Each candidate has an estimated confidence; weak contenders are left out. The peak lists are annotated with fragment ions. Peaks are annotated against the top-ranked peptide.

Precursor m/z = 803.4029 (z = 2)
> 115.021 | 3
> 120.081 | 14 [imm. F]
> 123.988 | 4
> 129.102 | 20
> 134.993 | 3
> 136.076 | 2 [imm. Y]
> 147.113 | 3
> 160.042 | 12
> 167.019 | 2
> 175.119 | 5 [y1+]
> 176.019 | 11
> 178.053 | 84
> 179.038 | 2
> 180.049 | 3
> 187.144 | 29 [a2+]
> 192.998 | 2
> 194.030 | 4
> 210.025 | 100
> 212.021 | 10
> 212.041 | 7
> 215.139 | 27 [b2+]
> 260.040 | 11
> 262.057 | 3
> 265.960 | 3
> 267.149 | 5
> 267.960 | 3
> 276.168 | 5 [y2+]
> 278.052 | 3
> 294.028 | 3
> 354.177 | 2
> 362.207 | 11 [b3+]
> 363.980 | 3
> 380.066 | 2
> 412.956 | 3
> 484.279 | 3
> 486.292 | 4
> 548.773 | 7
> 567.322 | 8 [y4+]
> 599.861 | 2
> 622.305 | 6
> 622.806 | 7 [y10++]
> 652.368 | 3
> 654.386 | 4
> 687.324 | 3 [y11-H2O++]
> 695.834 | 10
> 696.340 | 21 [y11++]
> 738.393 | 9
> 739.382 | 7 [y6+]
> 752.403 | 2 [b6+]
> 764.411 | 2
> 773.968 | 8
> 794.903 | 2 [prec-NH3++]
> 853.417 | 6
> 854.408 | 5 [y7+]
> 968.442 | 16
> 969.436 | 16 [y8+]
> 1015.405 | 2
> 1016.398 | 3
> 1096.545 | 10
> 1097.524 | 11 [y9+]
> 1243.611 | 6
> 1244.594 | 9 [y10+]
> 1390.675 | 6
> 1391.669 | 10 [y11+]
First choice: TIFFKDDGN(deam)YKTR
Posterior probability: 75%
Lower-ranked matches: TIFFKDDGNYKTR at M+1, probability 15%
Deamidation and a 13C precursor both add about 1 Da.
Protein: Green fluorescent protein (GFP, P42212)
Protein positions: 97-109
Measured neutral mass: 1604.791 Da

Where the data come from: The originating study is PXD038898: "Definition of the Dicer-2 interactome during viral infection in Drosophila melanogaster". Sample: Drosophila melanogaster. Sample details: material: whole adult flies; extract: anti-GFP immunoprecipitate. Proteins were subjected to digestion with trypsin. Acquired on Q Exactive.